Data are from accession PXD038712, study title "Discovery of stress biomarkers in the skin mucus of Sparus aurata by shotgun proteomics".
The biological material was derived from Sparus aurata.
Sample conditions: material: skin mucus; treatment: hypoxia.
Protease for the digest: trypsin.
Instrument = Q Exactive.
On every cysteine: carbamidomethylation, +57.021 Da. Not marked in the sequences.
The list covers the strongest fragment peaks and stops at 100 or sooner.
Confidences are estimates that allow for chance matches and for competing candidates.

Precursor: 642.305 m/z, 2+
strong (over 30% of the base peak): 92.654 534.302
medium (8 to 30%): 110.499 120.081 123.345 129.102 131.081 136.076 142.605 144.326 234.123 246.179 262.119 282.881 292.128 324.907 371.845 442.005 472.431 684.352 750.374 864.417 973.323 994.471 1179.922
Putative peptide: SANFNTDPYVR
Estimated confidence: 90%
Theoretical neutral mass: 1282.5942 Da | Share of listed intensity explained: 40% | Bonds covered: 3 of 10 | Source protein: Protein argonaute-2 (AGO2, A0A671XAF6) | Location: 434-444 | Neutral mass: 1282.595 Da
Assigned peaks:
120.08 → imm F
131.08 → a2+
136.08 → imm Y
534.30 → y4+
750.37 → y6+
864.42 → y7+
994.47 → y8-NH3+